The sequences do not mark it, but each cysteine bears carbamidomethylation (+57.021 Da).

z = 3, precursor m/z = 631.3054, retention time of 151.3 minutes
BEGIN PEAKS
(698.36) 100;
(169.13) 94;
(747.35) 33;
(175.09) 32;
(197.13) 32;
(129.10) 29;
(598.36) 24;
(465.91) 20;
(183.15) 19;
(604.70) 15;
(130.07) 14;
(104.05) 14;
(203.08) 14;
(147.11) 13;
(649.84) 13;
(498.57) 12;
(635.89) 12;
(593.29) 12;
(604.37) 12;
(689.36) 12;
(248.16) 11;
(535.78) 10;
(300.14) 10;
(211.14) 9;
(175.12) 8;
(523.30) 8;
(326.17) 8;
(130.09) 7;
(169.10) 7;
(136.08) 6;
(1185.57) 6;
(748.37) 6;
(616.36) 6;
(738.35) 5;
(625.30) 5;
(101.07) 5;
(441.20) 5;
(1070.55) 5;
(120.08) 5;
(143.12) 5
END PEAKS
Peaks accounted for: 147.11 y1 +K, 248.16 y2 +T, 616.36 y6, 747.35 y13 2+, 203.08 b2 +MA, 300.14 b3 +P, 129.10 y1-H2O, 130.09 y1-NH3, 598.36 y6-H2O, 1070.55 y10-H3PO4, 535.78 y10-H3PO4 2+, 593.29 y11-H3PO4 2+, 649.84 y12-H3PO4 2+, 698.36 y13-H3PO4 2+, 738.35 y13-H2O 2+, 175.09 a2, 625.30 precursor-H2O 3+, 169.10 int. AP, 169.13 int. PV-CO, 183.15 int. PL-CO, 197.13 int. PV, 211.14 int. PL, 326.17 int. PLD, 441.20 int. PLDD, 104.05 Imm-M
Proposed sequence: MAPVPLDDS[+79.9663]NRPASLTK
Match confidence: favoured
Also possible: MAPVPLDDSNRPAS[+79.9663]LTK [outside chance]
The site of the modification is ambiguous.

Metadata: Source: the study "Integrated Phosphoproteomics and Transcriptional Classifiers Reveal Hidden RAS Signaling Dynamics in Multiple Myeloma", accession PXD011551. The sample under study is from Homo sapiens. Sample conditions: health: multiple myeloma; strain: AMO-1; extract: phosphopeptide enrichment (Fe3+-IMAC). Proteins were proteolysed with trypsin. Acquisition details: instrument Q Exactive Plus, fragmentation HCD.